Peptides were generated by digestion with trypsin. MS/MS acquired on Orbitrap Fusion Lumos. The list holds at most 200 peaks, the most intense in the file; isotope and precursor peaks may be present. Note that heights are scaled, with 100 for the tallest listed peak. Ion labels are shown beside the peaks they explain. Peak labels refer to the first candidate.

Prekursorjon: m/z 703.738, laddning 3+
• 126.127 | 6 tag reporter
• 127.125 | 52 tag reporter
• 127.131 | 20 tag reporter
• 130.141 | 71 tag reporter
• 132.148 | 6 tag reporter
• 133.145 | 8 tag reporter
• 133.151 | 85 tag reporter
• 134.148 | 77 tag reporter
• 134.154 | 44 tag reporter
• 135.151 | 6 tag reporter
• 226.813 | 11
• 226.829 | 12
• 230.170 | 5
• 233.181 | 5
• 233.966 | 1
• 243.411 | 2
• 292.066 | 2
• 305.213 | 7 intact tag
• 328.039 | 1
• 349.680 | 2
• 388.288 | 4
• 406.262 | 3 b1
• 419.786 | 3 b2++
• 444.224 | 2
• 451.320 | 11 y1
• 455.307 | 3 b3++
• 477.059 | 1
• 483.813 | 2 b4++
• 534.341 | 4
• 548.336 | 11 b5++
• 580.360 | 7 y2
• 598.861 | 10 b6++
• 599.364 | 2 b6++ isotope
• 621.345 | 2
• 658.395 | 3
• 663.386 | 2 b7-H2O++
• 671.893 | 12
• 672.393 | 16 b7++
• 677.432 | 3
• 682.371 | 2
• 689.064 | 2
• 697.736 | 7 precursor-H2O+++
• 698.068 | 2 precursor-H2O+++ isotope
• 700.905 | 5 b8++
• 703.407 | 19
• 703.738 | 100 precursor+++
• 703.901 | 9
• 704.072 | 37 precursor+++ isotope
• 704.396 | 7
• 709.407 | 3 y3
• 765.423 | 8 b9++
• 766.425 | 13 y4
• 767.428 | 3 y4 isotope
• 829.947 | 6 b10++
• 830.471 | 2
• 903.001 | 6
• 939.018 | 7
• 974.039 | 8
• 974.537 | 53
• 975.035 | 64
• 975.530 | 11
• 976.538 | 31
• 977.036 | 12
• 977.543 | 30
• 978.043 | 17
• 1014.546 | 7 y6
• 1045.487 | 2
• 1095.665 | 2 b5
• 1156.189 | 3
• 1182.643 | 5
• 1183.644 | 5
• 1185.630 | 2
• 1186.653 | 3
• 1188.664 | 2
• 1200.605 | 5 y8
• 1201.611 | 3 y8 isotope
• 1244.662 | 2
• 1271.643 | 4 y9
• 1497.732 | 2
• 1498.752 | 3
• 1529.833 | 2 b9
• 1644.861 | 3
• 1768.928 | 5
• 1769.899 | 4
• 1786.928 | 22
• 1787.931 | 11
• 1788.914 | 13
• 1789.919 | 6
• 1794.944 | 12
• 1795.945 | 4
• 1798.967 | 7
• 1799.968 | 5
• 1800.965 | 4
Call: [+304.2071]-TK[+304.2071]AGETFGEEK[+304.2071]
Match confidence: 99%
Chemical formula: C75[13C]21H156N16[15N]6O29; Monoisotopic mass: 2108.1935 Da; Bonds covered: 10 of 10; Order taken from the database: none